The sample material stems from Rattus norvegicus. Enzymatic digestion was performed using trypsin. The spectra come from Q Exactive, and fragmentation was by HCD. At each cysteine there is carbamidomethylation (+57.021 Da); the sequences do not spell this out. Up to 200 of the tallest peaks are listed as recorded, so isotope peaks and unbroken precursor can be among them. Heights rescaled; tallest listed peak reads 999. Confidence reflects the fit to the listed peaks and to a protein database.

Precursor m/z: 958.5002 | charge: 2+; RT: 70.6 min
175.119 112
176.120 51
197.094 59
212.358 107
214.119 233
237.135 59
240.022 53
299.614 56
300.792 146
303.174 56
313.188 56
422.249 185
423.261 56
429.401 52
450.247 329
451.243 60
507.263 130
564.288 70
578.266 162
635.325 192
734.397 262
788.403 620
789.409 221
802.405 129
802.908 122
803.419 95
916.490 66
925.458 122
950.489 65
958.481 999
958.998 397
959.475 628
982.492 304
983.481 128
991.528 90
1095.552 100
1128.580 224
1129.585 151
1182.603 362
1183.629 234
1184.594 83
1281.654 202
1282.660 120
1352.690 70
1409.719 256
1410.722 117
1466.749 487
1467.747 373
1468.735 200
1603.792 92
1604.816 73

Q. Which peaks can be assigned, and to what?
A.
| m/z | ion |
|---|---|
| 175.119 | y1 +R |
| 303.174 | y3 +GA |
| 578.266 | y6 +GMS |
| 788.403 | y8 +PI |
| 925.458 | y9 +H |
| 982.492 | y10 +G |
| 1095.552 | y11 +L |
| 1182.603 | y12 +S |
| 1281.654 | y13 +V |
| 1352.690 | y14 +A |
| 1409.719 | y15 +G |
| 1466.749 | y16 +G |
| 1603.792 | y17 +H |
| 802.405 | y17^2+ |
| 214.119 | b2 +VN |
| 313.188 | b3 +V |
| 450.247 | b4 +H |
| 507.263 | b5 +G |
| 564.288 | b6 +G |
| 635.325 | b7 +A |
| 734.397 | b8 +V |
| 991.528 | b11 +SLG |
| 1128.580 | b12 +H |
| 197.094 | b2-NH3 |
| 916.490 | b10-H2O |
| 422.249 | a4 |
| 237.135 | int. VH |
| 789.409 | y8 iso1 |
| 802.908 | y17^2+ iso1 |
| 1129.585 | b12 iso1 |
| 1282.660 | y13 iso1 |
| 1410.722 | y15 iso1 |
| 1467.747 | y16 iso1 |

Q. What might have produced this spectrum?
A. VNVHGGAVSLGHPIGMSGAR - 0.99